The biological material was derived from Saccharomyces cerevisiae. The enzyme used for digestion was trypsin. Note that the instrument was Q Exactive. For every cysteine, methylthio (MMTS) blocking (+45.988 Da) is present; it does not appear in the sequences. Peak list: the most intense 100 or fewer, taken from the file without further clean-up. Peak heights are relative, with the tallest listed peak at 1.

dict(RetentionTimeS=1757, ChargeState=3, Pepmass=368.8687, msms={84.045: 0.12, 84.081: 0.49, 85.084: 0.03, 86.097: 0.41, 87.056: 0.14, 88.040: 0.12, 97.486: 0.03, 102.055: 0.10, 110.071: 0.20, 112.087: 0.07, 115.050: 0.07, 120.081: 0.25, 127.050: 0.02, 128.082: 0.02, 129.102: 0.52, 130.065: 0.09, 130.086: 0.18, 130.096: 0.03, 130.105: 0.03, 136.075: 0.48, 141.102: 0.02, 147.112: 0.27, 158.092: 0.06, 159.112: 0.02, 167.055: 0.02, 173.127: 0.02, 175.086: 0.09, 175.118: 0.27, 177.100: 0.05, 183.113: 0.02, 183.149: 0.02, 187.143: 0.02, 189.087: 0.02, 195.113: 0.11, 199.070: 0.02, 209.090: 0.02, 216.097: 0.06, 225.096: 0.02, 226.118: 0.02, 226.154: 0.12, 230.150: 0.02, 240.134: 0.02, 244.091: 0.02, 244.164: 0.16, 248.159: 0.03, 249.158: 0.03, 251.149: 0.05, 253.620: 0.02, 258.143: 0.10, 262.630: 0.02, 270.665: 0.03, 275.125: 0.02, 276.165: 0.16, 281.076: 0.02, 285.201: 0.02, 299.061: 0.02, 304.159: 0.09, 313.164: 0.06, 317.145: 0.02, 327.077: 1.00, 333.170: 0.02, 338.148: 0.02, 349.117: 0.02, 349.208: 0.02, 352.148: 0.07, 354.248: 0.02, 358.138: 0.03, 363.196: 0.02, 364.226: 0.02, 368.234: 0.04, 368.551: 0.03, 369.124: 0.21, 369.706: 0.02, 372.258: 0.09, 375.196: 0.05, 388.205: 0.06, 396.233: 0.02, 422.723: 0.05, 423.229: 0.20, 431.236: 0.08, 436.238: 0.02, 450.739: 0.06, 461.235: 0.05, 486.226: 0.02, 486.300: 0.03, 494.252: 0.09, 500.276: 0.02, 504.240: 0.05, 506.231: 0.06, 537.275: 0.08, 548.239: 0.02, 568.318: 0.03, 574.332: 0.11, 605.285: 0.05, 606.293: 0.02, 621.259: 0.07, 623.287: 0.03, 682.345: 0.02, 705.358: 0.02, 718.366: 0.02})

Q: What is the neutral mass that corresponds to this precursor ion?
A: That works out to 1103.584 Da: (m/z − 1.00728) × 3.

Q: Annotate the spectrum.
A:
y1	175.118
y2	276.165
y3	423.229
y4	537.275
y6	705.358
y7++	431.236
b5	568.318
y1-NH3	158.092
y7-NH3++	422.723
b2-H2O	226.118
b6-NH3++	333.170
a1	88.040
imm K-NH3	84.081
imm N	87.056
imm R-NH3	112.087
imm F	120.081
imm K-NH3 iso1	85.084

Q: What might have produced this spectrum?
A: DKRPANFTR (98%)

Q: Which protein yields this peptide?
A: Target of rapamycin complex 2 subunit TSC11 (TSC11, P40061), residues 1422 to 1430.

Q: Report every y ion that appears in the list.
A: y1, y2, y3, y4, y6 and y7.

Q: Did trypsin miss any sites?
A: It contains 1, located after K2.

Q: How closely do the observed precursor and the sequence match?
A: Computed m/z 368.8685, giving +0.6 ppm error.